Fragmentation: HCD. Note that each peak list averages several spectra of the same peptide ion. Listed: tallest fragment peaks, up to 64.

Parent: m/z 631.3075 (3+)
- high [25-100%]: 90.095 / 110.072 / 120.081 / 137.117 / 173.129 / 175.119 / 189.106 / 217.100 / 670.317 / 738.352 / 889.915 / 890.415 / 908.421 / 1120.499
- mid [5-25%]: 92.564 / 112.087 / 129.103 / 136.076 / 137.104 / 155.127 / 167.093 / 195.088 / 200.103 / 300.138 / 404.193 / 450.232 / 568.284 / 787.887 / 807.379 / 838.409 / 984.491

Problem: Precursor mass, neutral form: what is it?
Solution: 1890.901 Da, where the mass equals 3 times (m/z − 1.00728).

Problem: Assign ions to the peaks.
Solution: 175.12 = y1; 450.23 = y4; 670.32 = y6; 807.38 = y7; 404.19 = y7^2; 908.42 = y8; 1120.50 = y10; 738.35 = y13^2; 787.89 = y14^2; 838.41 = y15^2; 889.92 = y16^2; 217.10 = b2; 984.49 = b9; 890.42 = y8-18; 300.14 = b3-18; 189.11 = a2; 167.09 = internal-HG-28; 195.09 = internal-HG; 200.10 = internal-AQ; 110.07 = Imm-H; 112.09 = Imm-R-17; 136.08 = Imm-Y

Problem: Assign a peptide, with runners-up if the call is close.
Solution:
- LCTVAQRPDTHGYSTSR (99%)

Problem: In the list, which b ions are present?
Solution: b2 and b9.

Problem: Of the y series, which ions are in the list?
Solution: y1, y4, y6, y7, y8, y10, y13, y14, y15 and y16.